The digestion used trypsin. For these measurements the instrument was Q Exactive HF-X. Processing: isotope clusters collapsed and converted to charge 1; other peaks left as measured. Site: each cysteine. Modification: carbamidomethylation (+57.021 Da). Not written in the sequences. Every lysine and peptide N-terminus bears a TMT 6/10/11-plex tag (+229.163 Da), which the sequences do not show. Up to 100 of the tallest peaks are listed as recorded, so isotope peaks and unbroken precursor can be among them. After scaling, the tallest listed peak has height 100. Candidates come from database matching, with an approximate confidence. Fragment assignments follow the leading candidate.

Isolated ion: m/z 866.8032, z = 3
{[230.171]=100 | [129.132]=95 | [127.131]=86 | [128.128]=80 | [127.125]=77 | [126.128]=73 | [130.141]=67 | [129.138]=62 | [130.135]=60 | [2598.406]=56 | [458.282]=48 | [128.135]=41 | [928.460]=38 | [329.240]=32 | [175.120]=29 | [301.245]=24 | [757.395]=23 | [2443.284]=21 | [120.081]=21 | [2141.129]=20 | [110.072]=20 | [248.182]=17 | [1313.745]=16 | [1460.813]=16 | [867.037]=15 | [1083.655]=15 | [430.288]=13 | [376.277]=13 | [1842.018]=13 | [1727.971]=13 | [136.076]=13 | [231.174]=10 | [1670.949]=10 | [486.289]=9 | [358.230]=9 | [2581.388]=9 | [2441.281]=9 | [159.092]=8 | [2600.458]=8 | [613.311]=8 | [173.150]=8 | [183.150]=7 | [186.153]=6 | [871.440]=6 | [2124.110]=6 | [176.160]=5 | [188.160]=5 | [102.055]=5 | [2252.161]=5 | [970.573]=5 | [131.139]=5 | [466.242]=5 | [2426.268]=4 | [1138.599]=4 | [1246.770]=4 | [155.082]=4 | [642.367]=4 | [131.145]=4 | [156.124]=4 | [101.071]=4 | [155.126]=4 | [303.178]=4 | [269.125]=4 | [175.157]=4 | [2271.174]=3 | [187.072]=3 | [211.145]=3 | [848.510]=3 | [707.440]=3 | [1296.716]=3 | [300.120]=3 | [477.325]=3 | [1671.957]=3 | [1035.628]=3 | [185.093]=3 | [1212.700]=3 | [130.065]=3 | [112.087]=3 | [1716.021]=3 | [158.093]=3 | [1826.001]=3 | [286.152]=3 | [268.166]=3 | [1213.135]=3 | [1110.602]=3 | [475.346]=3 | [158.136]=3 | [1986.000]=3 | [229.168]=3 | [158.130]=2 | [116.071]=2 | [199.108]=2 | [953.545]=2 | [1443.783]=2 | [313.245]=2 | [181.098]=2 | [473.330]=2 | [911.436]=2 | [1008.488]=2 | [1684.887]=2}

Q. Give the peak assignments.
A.
175.120: y1 +R
303.178: y2 +Q
466.242: y3 +Y
613.311: y4 +F
970.573: y5 +K
1083.655: y6 +L
1212.700: y7 +E
1313.745: y8 +T
1460.813: y9 +F
1670.949: y11 +PL
1727.971: y12 +G
1842.018: y13 +N
2141.129: y16 +PSD
329.240: b1 +V
458.282: b2 +E
642.367: b4 +PS
757.395: b5 +D
871.440: b6 +N
928.460: b7 +G
1138.599: b9 +PL
158.093: y1-NH3
286.152: y2-NH3
953.545: y5-NH3
1296.716: y8-NH3
1443.783: y9-NH3
2124.110: y16-NH3
2252.161: y17-H2O
911.436: b7-NH3
1008.488: b8-NH3
301.245: a1
430.288: a2
1110.602: a9
2598.406: p
155.082: internal GP
183.150: internal PL-CO
185.093: internal PS
211.145: internal PL
268.166: internal GPL
269.125: internal NGP
300.120: internal PSD
101.071: Q immonium
102.055: E immonium
112.087: R-NH3 immonium
120.081: F immonium
136.076: Y immonium
230.171: tag ion
126.128: reporter
127.125: reporter
127.131: reporter
128.128: reporter
128.135: reporter
129.132: reporter
129.138: reporter
130.135: reporter
130.141: reporter
131.139: reporter
131.145: reporter
231.174: tag ion isotope
1671.957: y11 isotope

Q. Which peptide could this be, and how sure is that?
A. VEPSDNGPLFTELKFYQR
Reliability: 99%
Runners-up: -